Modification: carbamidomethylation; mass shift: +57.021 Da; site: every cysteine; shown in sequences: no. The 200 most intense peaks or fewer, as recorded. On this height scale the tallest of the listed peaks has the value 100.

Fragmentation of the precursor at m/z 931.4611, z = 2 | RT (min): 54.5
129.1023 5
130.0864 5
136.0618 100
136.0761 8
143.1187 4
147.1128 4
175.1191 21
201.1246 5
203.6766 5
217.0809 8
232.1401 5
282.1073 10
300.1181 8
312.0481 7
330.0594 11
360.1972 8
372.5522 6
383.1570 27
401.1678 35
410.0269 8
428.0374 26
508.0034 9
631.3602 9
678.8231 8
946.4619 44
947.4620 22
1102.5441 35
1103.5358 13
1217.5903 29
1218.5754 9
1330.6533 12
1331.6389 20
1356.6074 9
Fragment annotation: 175.1191 y1; 217.0809 b2; 232.1401 y2; 300.1181 b3-H2O; 360.1972 y3; 401.1678 b4-H2O; 631.3602 y6; 946.4619 y9; 947.4620 y9 13C; 1102.5441 b11; 1217.5903 y12; 1330.6533 y13
Proposed peptide: DTTTIIDGVGEESAIQGR
Certainty: 99%
Formula: C76H128N22O32
Mass error: +0.6 ppm
Explained intensity: 44%
Neutral mass: 1860.908 Da
Residues the ladder does not order: D1-T2, T3-I5, D7-V9, G10-E11, S13-I15

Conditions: Species sampled: Klebsiella pneumoniae. Phosphoproteomics of bacteria using a phosphopeptide enrichment protocol designed to identify over 1000 phosphopeptides from a single bacterial sample, used to define serine/threonine phosphorylation motifs. The sample: extract: phosphopeptide enrichment. Digested with trypsin. The instrument was TripleTOF 5600.